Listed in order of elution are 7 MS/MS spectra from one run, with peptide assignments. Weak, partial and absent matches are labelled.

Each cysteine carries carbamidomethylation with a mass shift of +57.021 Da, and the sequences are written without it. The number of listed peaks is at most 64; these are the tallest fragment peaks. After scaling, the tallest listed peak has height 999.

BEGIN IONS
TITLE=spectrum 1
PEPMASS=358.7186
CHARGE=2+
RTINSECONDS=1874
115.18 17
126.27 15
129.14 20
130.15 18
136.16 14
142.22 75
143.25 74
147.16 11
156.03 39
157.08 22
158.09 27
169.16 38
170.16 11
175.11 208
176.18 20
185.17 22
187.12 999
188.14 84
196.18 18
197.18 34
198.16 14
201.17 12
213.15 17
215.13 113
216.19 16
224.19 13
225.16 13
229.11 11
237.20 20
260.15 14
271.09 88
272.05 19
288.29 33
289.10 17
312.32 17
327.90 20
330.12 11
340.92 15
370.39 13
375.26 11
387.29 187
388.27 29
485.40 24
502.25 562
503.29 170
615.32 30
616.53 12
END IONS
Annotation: 129.14 (y1-H2O) | 187.12 (a2) | 197.18 (b2-H2O) | 215.13 (b2) | 502.25 (y5) | 503.29 (y5 iso1)
Best hit: LTNALGK - speculative

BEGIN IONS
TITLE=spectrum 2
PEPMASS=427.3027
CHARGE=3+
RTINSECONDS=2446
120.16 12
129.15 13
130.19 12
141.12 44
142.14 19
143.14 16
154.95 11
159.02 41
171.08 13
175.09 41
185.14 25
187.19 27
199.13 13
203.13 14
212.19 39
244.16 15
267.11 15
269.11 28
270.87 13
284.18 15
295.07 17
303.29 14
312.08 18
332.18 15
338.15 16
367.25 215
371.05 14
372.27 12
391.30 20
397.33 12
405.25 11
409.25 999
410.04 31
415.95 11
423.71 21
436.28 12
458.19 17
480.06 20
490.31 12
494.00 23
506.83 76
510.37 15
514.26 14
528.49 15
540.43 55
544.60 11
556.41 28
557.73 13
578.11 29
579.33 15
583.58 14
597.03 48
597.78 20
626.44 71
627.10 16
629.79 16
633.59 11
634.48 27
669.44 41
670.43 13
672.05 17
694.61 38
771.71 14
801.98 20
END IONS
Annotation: none
Best hit: not identified

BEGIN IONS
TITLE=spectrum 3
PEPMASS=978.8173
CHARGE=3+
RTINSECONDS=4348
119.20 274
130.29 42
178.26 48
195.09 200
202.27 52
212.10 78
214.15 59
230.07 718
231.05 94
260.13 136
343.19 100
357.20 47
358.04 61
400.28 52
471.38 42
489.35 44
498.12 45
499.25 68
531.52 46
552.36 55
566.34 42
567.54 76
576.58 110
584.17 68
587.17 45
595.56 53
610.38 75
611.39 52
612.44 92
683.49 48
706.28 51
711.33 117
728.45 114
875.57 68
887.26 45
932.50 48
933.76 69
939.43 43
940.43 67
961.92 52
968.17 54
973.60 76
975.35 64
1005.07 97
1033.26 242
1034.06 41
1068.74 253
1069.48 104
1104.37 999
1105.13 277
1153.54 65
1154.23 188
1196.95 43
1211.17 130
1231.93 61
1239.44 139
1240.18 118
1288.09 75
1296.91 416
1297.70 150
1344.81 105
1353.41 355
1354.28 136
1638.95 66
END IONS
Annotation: none
Best hit: no peptide assigned

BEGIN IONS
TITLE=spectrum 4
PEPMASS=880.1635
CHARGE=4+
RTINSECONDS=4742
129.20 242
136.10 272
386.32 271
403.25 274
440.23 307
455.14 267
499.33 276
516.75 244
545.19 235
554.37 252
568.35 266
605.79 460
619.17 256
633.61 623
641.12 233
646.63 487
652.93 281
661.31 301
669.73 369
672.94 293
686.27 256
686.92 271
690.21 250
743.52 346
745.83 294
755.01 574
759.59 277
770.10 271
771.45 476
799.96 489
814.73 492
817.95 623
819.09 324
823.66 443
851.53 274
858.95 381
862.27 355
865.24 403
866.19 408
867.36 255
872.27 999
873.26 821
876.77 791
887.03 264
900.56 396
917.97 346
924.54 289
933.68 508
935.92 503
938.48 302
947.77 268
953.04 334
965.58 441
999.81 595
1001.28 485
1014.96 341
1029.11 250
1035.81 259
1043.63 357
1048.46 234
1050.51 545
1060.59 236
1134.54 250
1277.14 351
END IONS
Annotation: none
Best hit: unidentified

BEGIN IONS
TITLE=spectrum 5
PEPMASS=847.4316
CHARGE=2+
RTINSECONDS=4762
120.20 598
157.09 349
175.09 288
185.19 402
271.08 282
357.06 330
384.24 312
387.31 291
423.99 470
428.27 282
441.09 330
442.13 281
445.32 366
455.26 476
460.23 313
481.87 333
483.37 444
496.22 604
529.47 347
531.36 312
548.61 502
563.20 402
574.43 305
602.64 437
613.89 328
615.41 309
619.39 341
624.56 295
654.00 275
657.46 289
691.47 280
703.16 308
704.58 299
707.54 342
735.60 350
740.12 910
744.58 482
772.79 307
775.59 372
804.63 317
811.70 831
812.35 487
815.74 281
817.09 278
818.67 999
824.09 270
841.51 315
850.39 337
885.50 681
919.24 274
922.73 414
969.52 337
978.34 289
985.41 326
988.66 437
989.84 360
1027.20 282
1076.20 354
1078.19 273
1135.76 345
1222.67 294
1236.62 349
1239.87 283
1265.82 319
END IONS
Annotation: 120.20 (immonium F) | 157.09 (a2 or y1-H2O) | 175.09 (y1) | 185.19 (b2) | 357.06 (b4) | 428.27 (y4-NH3) | 445.32 (y4) | 574.43 (y5) | 818.67 (y7) | 988.66 (y9) | 1135.76 (y10) | 1236.62 (y11)
Best hit: IAGDTTFGLMLEAQAR - firm
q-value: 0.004
Species: Methylorubrum extorquens

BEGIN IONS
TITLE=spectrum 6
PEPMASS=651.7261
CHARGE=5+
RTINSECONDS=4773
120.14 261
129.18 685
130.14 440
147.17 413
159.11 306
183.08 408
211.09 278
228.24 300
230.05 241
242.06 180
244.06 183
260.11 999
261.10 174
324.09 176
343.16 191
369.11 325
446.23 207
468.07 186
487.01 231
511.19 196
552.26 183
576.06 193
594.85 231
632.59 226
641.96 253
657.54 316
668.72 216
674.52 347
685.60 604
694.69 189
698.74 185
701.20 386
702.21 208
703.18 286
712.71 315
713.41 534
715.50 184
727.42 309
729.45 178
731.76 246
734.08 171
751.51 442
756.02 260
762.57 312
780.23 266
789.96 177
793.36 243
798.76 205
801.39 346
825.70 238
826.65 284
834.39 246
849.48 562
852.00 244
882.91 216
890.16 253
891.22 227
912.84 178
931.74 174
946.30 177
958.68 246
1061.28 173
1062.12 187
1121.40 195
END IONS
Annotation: none
Best hit: unassigned

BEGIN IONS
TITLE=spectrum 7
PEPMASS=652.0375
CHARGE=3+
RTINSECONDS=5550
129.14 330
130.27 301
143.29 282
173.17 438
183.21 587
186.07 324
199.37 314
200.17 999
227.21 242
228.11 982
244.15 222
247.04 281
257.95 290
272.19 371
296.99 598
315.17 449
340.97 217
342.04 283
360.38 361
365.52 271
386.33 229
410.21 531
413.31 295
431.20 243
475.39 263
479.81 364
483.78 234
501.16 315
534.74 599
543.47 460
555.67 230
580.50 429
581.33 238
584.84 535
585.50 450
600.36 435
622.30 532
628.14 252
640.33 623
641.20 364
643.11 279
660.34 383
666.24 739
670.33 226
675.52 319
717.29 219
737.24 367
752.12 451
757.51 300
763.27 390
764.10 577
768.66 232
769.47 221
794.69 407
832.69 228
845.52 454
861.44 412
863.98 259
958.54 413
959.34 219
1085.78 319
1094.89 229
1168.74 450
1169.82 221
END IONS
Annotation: 200.17 (a2) | 228.11 (b2) | 315.17 (b3) | 410.21 (b4-H2O) | 479.81 (y9^2+) | 555.67 (b11^2+) | 584.84 (y11^2+) | 640.33 (b13^2+) | 675.52 (y6) | 752.12 (b16-H2O^2+) | 764.10 (y15^2+) | 845.52 (y8) | 863.98 (y17^2+) | 958.54 (y9) | 959.34 (y9 iso1) | 1168.74 (y11) | 1169.82 (y11 iso1)
Best hit: NLSLGAVMPLLGLGSPMKR - good
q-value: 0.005

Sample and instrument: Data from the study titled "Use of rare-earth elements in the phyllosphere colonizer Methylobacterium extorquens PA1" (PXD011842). Organism(s): Methylorubrum extorquens PA1. Cells lysed in 8 M urea by sonication, reduced with TCEP, alkylated with iodoacetamide, trypsin-digested, C18-desalted; nanoLC on a 50 cm EASY-Spray C18 column, Orbitrap Fusion DDA top-speed with HCD and ion-trap MS2. The sample: strain: PA1; material: bacterial cells. Cleavage enzyme: trypsin. Fragment spectra were generated by HCD and measured on Orbitrap Fusion. Low-resolution MS/MS; allow 0.5 m/z on fragment masses.